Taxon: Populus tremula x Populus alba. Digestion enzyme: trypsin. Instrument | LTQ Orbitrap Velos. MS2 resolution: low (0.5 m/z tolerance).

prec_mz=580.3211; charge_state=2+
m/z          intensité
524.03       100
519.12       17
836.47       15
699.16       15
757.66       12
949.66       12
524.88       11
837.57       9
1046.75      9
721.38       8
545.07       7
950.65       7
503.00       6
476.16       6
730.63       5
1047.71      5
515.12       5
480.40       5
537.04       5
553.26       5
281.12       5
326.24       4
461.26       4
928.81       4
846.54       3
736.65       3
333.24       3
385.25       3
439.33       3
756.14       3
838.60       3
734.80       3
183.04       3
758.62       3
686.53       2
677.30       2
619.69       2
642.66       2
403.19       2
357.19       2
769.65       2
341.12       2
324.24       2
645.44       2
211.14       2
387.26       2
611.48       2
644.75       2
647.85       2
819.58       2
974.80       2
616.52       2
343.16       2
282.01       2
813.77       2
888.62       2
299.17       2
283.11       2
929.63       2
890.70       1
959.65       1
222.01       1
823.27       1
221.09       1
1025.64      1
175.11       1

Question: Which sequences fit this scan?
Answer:
1. IPLDFLQGEK 99%

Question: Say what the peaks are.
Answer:
- y9²⁺, 524.03
- y7, 836.47
- b6, 699.16
- y8, 949.66
- y7 M+1, 837.57
- y9, 1046.75
- y6, 721.38
- y8 M+1, 950.65
- y9 M+1, 1047.71
- y4, 461.26
- y3, 333.24
- b4, 439.33
- a2, 183.04
- b3, 324.24
- b2, 211.14

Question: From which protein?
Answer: Uncharacterized protein (POPTR_003G056700, A0A2K2B247, Populus trichocarpa), residues 303 to 312; number of other genes with the same peptide: 2.

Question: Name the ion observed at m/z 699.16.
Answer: At m/z 699.16 the ion is b6, which denotes the first 6 residues (IPLDFL), charge 1+.